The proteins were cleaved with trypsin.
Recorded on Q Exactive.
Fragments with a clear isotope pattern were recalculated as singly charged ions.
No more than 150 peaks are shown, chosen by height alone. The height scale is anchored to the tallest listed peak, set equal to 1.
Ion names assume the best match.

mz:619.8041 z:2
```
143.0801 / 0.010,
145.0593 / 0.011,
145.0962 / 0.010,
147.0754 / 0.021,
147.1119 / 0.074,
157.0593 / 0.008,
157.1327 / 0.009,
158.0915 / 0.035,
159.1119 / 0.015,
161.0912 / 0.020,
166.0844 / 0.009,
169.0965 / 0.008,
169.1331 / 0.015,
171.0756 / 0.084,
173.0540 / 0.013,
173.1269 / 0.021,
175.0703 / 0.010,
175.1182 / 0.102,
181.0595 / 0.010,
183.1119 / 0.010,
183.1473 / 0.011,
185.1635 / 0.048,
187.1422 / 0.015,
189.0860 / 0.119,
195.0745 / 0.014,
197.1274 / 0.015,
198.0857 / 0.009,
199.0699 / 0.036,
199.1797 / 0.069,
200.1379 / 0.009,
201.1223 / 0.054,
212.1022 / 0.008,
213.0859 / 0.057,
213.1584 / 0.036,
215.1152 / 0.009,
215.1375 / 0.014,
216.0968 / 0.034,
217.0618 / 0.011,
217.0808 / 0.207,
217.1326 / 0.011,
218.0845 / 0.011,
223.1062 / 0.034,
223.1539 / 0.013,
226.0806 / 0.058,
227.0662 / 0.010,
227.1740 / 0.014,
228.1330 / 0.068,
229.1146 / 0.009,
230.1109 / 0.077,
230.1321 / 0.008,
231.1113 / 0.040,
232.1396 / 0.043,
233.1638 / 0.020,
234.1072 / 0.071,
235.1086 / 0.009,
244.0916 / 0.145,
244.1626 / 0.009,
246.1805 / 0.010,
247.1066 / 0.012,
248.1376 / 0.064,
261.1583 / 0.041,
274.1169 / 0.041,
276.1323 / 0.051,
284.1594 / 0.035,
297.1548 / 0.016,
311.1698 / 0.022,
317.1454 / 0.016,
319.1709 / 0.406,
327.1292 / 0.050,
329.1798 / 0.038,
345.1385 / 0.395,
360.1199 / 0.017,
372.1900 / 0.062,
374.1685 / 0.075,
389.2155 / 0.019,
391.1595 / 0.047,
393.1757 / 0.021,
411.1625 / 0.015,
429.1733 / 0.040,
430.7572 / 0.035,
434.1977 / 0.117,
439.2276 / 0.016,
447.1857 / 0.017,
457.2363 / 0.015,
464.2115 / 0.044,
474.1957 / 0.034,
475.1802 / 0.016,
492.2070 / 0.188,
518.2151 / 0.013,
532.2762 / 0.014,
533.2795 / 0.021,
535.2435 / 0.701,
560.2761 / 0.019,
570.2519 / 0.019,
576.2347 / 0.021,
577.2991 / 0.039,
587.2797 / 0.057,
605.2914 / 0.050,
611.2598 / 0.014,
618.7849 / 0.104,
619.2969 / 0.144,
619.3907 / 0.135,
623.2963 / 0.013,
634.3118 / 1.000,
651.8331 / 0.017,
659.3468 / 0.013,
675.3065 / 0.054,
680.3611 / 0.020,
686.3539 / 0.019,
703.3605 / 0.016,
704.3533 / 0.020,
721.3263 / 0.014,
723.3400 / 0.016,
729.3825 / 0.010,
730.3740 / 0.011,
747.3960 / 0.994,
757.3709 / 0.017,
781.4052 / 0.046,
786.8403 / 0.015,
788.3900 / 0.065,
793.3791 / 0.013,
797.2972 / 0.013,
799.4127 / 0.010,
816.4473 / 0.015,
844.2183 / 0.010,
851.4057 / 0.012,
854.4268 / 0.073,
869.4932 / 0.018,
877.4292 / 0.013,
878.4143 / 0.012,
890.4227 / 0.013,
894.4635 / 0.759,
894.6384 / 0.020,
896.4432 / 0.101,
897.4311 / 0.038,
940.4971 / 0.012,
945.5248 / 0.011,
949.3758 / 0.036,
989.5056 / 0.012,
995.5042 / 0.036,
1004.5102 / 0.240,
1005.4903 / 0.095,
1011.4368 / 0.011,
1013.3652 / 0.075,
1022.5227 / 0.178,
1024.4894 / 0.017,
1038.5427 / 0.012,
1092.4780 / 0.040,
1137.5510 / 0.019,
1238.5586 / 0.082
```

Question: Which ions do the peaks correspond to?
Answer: y1 +R (175.1182), y2 +G (232.1396), y3 +S (319.1709), y4 +D (434.1977), y5 +T (535.2435), y6 +V (634.3118), y7 +L (747.3960), y8 +F (894.4635), y9 +Q (1022.5227), y10 +D (1137.5510), b2 +TD (217.0808), b3 +Q (345.1385), b4 +F (492.2070), b5 +L (605.2914), b6 +V (704.3533), y1-NH3 (158.0915), y2-NH3 (215.1152), y5-NH3 (518.2151), y7-H2O (729.3825), y7-NH3 (730.3740), y8-NH3 (877.4292), y9-H2O (1004.5102), y9-NH3 (1005.4903), y10-H2O++ (560.2761), b2-H2O (199.0699), b3-H2O (327.1292), b4-H2O (474.1957), b4-NH3 (475.1802), b5-H2O (587.2797), b6-H2O (686.3539), a2 (189.0860), a3 (317.1454), a4 (464.2115), a5 (577.2991), int SG (145.0593), int VT-CO (173.1269), int VT-H2O (183.1119), int LV-CO (185.1635), int VT (201.1223), int LV (213.1584), int DQ-CO (216.0968), int FL-CO (233.1638), int DQ (244.0916), int QF-CO (248.1376), int FL (261.1583), int QF (276.1323), int QFL (389.2155), int DQF (391.1595), b2 13C (218.0845)

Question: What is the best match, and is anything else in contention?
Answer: TDQFLVTDSGR - firm

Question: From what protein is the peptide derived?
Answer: Nucleolar protein 11 (NOL11, Q9H8H0), residues 31 to 41.

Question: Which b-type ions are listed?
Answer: b2, b3, b4, b5 and b6.